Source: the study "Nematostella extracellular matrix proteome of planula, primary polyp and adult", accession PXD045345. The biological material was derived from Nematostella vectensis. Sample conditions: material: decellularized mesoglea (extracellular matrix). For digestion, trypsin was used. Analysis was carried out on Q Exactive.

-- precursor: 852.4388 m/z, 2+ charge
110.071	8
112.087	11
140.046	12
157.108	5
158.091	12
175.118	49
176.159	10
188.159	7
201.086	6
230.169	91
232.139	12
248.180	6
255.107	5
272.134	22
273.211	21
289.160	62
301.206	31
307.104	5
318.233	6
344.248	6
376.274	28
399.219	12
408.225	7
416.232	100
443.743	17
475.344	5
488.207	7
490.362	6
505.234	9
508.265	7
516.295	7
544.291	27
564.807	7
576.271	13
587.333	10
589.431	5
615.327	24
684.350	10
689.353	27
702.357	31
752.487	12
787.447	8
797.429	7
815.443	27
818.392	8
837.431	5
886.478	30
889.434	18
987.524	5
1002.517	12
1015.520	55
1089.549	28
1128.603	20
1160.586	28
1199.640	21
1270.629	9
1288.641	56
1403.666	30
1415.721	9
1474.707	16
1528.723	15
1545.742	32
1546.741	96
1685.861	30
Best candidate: [TMT6plex]-ADQASLAELASENR
Certainty: 0.99
Mods: a TMT 6/10/11-plex tag on the N-terminus; Calculated mass: 1702.8689 Da; Error: -3.4 ppm; Share of listed intensity explained: 72%; Source protein: Uncharacterized protein (NEMVEDRAFT_v1g207973, A7S7G4); Position in protein: 214-227; Protein's organism: Nematostella vectensis; Termini: one end was not made by the enzyme
Labelled peaks: y1 (175.118), y2 (289.160), y4 (505.234), y5 (576.271), y6 (689.353), y7 (818.392), y8 (889.434), y9 (1002.517), y10 (1089.549), y11 (1160.586), y12 (1288.641), y13 (1403.666), b1 (301.206), b2 (416.232), b3 (544.291), b4 (615.327), b5 (702.357), b6 (815.443), b7 (886.478), b8 (1015.520), b9 (1128.603), b10 (1199.640), b12 (1415.721), y1-H2O (157.108), y1-NH3 (158.091), y2-NH3 (272.134), y4-NH3 (488.207), y12-H2O (1270.629), b5-H2O (684.350), b6-H2O (797.429), a1 (273.211), a3 (516.295), a4 (587.333), a6 (787.447), a8 (987.524), int AE (201.086), imm R-NH3 (112.087), whole tag (230.169)